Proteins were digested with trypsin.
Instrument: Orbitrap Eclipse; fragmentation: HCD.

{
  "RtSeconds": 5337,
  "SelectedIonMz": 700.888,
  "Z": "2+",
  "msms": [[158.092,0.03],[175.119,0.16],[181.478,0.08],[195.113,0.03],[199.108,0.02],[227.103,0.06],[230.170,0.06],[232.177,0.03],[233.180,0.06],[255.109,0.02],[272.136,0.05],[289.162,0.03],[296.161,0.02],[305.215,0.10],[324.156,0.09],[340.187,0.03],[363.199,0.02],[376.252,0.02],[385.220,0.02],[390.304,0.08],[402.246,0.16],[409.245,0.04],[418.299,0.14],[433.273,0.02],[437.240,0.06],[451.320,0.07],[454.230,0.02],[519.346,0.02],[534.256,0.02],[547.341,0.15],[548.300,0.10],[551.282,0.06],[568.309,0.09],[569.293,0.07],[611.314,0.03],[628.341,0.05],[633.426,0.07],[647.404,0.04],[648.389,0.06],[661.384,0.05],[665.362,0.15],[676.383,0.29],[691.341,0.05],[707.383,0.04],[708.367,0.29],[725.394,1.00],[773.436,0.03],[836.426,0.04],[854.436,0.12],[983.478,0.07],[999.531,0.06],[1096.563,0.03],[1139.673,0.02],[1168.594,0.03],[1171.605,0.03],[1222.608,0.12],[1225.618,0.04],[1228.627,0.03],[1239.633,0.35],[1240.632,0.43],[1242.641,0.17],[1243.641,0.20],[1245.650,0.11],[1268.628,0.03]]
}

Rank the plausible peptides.
[+304.2071]-LEEPPELNR
How sure: 0.99

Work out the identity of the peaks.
{"y1": 175.119, "y2": 289.162, "y3": 402.246, "y5": 628.341, "y6": 725.394, "y6^2+": 363.199, "y7": 854.436, "y8": 983.478, "b1": 418.299, "b2": 547.341, "b3": 676.383, "b4": 773.436, "b6": 999.531, "y1-17": 158.092, "y2-17": 272.136, "y3-17": 385.220, "y5-17": 611.314, "y6-18": 707.383, "y6-17": 708.367, "y7-18": 836.426, "a1": 390.304, "a2": 519.346, "a3": 648.389, "int. PP": 195.113, "int. EP-28": 199.108, "int. EP": 227.103, "int. EPP": 324.156, "int. PEL": 340.187, "int. PPEL": 437.240, "int. PELN": 454.230, "int. PPELN": 551.282, "whole tag": 305.215}

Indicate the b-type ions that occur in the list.
b1, b2, b3, b4 and b6.